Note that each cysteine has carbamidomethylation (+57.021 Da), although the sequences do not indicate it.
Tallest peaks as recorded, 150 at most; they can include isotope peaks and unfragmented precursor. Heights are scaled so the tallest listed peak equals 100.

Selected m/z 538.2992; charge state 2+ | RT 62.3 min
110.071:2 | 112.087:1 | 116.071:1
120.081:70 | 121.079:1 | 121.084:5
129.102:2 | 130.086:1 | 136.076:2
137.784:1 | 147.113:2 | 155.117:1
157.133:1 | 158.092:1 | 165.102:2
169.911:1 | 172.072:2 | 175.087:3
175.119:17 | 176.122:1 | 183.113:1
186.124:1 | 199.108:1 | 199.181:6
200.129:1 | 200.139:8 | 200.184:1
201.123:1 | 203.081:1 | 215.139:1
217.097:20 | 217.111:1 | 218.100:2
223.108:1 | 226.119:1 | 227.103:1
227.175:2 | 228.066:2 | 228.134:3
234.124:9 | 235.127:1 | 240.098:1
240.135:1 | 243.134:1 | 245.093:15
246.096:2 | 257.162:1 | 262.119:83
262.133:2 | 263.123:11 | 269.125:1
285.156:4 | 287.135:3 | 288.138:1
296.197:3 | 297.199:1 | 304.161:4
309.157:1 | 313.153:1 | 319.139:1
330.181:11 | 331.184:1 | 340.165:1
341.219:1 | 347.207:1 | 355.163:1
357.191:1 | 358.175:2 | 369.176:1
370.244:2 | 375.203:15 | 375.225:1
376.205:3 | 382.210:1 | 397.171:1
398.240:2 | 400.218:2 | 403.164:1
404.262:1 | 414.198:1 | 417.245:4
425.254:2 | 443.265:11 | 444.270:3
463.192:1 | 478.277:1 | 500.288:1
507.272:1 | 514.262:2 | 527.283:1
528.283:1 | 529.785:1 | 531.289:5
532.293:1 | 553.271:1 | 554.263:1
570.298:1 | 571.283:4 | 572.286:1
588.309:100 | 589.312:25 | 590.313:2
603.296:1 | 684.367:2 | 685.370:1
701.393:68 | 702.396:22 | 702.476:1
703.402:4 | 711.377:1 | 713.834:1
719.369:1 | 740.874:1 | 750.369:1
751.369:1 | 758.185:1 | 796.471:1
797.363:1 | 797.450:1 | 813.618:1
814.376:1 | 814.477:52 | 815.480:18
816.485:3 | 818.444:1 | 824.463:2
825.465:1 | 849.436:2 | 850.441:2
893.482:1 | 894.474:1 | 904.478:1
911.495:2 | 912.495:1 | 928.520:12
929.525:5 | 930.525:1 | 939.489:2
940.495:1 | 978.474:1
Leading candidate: FNLIGNLER
Confidence: 99%
PTMs: none; Molecular formula: C48H78N14O14; Precursor error: +1.5 ppm; Share of listed intensity explained: 84%; Bonds covered: 8 of 8; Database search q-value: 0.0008
Peak annotations:
mz,ion
112.087,immonium R-NH3
120.081,immonium F
121.084,immonium F iso1
158.092,y1-NH3
172.072,int. GN
175.119,y1
176.122,y1 iso1
199.181,int. LI-CO
200.139,int. NL-CO
200.184,int. LI-CO iso1
215.139,int. LE-CO
227.175,int. LI
228.134,int. NL
234.124,a2
235.127,a2 iso1
243.134,int. LE
245.093,b2-NH3
246.096,b2-NH3 iso1
262.119,b2
263.123,b2 iso1
285.156,int. IGN
287.135,y2-NH3
288.138,y2-NH3 iso1
304.161,y2
341.219,int. NLI
347.207,a3
357.191,b3-H2O
358.175,b3-NH3
375.203,b3
376.205,b3 iso1
398.240,int. NLIG
400.218,y3-NH3
414.198,int. GNLE
417.245,y3
514.262,y4-NH3
529.785,parent-NH3(2+)
531.289,y4
532.293,y4 iso1
570.298,y5-H2O
571.283,y5-NH3
572.286,y5-NH3 iso1
588.309,y5
589.312,y5 iso1
590.313,y5 iso2
684.367,y6-NH3
685.370,y6-NH3 iso1
701.393,y6
702.396,y6 iso1
703.402,y6 iso2
796.471,y7-H2O
797.450,y7-NH3
814.477,y7
815.480,y7 iso1
816.485,y7 iso2
911.495,y8-NH3
912.495,y8-NH3 iso1
928.520,y8
929.525,y8 iso1
930.525,y8 iso2

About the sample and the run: The peptides come from proteins digested with trypsin. Recorded with HCD fragmentation (instrument: Orbitrap Exploris 480).